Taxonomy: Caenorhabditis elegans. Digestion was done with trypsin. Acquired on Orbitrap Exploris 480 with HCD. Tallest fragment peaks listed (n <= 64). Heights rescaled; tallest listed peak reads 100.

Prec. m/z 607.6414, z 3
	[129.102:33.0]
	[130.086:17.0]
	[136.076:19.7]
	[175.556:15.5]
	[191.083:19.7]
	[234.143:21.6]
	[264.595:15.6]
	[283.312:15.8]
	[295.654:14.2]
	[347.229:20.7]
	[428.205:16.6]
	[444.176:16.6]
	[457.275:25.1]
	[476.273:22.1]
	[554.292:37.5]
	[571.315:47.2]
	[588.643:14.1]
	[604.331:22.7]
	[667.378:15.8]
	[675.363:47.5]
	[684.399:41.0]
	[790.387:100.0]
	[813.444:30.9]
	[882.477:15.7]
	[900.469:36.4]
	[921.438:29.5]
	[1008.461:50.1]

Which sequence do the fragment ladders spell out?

The precursor's neutral mass is 1819.902 Da, given m/z 607.6414 and charge 3+.

Beginning at water plus a proton (19.018), read the y ions from the C-terminus:
y2 234.143: +215.125 = a gap that fits K + S (order open)
y3 347.229: +113.086 = L/I
y4 476.273: +129.044 = E
y5 604.331: +128.058 = Q
y6 675.363: +71.032 = A
y7 790.387: +115.024 = D
y8 921.438: +131.051 = M
y9 1008.461: +87.023 = S
What is left from the last y ion to MH+: 812.45 = a gap, left open

The b-ion series, read from the N-terminus, with a start of 1.007 (one proton):
b? 457.275: +456.268 = a gap, left open
b? 571.315: +114.040 = N
b? 684.399: +113.084 = L/I
b? 813.444: +129.045 = E
b? 900.469: +87.025 = S

The steps fix [gap 456.268]NLESMDAQEL[gap 215.125], where a mass stands for residues that they leave open. L = Leu or Ile.

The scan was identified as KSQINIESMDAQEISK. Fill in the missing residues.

- KSQI: calculated 456.270, observed 456.268
- SK: calculated 215.127, observed 215.125
Peptide mass: 1819.899 Da (calculated).

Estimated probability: 0.99
Assignments: {"129.102": "y1-H2O", "130.086": "y1-NH3", "234.143": "y2", "347.229": "y3", "457.275": "b4", "476.273": "y4", "554.292": "b5-NH3", "571.315": "b5", "604.331": "y5", "667.378": "b6-NH3", "675.363": "y6", "684.399": "b6", "790.387": "y7", "813.444": "b7", "882.477": "b8-H2O", "900.469": "b8", "921.438": "y8", "1008.461": "y9"}